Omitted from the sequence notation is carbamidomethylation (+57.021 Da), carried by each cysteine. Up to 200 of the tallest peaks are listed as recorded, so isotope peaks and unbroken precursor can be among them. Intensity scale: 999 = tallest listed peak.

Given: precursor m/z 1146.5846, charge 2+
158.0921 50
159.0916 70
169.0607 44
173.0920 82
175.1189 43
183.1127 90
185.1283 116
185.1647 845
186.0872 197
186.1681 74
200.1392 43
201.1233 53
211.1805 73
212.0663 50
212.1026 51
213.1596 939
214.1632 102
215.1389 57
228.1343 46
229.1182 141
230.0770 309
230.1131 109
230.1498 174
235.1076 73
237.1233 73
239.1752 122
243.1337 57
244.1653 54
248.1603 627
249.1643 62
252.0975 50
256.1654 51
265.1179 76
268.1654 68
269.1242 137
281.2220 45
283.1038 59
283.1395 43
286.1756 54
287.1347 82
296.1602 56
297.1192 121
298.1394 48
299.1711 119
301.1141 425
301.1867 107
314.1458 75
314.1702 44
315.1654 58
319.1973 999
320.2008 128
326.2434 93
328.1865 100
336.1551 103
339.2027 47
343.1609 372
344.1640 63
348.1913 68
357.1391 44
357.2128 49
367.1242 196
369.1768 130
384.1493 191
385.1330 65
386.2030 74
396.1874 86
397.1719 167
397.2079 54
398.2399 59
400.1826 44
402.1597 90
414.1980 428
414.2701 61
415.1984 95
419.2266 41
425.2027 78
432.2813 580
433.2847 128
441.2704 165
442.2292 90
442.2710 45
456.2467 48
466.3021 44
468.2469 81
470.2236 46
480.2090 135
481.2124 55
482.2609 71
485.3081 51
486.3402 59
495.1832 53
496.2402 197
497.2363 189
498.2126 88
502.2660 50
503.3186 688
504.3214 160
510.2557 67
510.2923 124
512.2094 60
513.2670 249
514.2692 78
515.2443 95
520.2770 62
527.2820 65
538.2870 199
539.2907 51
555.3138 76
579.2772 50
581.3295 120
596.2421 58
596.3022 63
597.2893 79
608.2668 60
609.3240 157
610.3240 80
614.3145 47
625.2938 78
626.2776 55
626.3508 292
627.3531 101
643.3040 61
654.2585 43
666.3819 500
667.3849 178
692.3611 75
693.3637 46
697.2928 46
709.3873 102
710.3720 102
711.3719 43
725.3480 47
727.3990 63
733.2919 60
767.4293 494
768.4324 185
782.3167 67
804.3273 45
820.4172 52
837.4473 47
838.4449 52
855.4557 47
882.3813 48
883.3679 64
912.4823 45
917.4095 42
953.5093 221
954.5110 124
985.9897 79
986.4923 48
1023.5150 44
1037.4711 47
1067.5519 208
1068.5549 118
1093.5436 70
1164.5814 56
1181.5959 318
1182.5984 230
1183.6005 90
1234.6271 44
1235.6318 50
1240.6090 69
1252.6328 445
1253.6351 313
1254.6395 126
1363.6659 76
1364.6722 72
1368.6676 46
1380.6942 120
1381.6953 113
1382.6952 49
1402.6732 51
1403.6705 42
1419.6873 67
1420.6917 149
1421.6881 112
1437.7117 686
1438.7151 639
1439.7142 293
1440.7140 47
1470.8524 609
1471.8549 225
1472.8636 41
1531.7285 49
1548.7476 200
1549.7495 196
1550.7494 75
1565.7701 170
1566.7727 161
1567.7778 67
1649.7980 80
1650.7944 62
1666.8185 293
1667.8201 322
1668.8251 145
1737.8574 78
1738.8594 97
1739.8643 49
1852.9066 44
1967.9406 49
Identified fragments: 248.1603 y2 +TK, 319.1973 y3 +A, 432.2813 y4 +L, 503.3186 y5 +A, 666.3819 y6 +Y, 767.4293 y7 +T, 953.5093 y8 +W, 1067.5519 y9 +N, 1181.5959 y10 +N, 1252.6328 y11 +A, 1380.6942 y12 +Q, 1437.7117 y13 +G, 1565.7701 y14 +Q, 1666.8185 y15 +T, 1737.8574 y16 +A, 213.1596 b2 +LV, 326.2434 b3 +I, 441.2704 b4 +D, 555.3138 b5 +N, 626.3508 b6 +A, 727.3990 b7 +T, 855.4557 b8 +Q, 912.4823 b9 +G, 230.1498 y2-H2O, 301.1867 y3-H2O, 414.2701 y4-H2O, 485.3081 y5-H2O, 1234.6271 y11-H2O, 1363.6659 y12-NH3, 1420.6917 y13-NH3, 1548.7476 y14-NH3, 1649.7980 y15-NH3, 538.2870 b5-NH3, 609.3240 b6-NH3, 709.3873 b7-H2O, 710.3720 b7-NH3, 837.4473 b8-H2O, 1023.5150 b10-NH3, 185.1647 a2, 158.0921 internal NA-CO, 173.0920 internal AT, 185.1283 internal AL, 186.0872 internal NA, 201.1233 internal ID-CO, 212.1026 internal TQ-H2O, 229.1182 internal ID, 230.0770 internal DN, 230.1131 internal TQ, 235.1076 internal YA, 237.1233 internal TY-CO, 256.1654 internal ALA, 265.1179 internal TY, 268.1654 internal LAT-H2O, 269.1242 internal NAT-H2O, 286.1756 internal LAT, 287.1347 internal NAT, 301.1141 internal DNA, 314.1458 internal QGQ, 328.1865 internal VID, 336.1551 internal TYA, 343.1609 internal IDN, 348.1913 internal YAL, 357.2128 internal ALAT, 402.1597 internal DNAT, 414.1980 internal IDNA, 419.2266 internal YALA, 442.2292 internal VIDN, 159.0916 Imm-W, 186.1681 a2 M+1, 214.1632 b2 M+1, 249.1643 y2 M+1, 320.2008 y3 M+1, 344.1640 internal IDN M+1, 415.1984 internal IDNA M+1, 433.2847 y4 M+1, 442.2710 b4 M+1, 504.3214 y5 M+1, 539.2907 b5-NH3 M+1, 610.3240 b6-NH3 M+1, 627.3531 b6 M+1, 667.3849 y6 M+1, 711.3719 b7-NH3 M+1, 768.4324 y7 M+1, 954.5110 y8 M+1, 1068.5549 y9 M+1, 1182.5984 y10 M+1, 1183.6005 y10 M+2, 1235.6318 y11-H2O M+1, 1253.6351 y11 M+1, 1254.6395 y11 M+2, 1364.6722 y12-NH3 M+1, 1381.6953 y12 M+1, 1382.6952 y12 M+2, 1421.6881 y13-NH3 M+1, 1438.7151 y13 M+1, 1439.7142 y13 M+2, 1440.7140 y13 M+3, 1549.7495 y14-NH3 M+1, 1550.7494 y14-NH3 M+2, 1566.7727 y14 M+1, 1567.7778 y14 M+2, 1650.7944 y15-NH3 M+1, 1667.8201 y15 M+1, 1668.8251 y15 M+2, 1738.8594 y16 M+1, 1739.8643 y16 M+2
Best candidate: LVIDNATQGQANNWTYALATK
Match confidence: 0.99
Error: +0.0 ppm; Explained intensity: 72%; Backbone bonds with an ion: 18 of 20; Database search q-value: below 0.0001; Observed mass: 2291.155 Da; Order not fixed by the main ion series: L1-V2, T20-K21

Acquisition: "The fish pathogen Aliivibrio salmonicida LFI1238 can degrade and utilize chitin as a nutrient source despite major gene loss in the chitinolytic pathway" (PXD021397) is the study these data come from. This sample is of Aliivibrio salmonicida LFI1238 origin. The sample: strain: LFI1238; medium: minimal medium with 1% beta-chitin as sole carbon source; time: mid-exponential phase. Enzyme: trypsin. Instrument used: Q Exactive. Fragmentation used: HCD.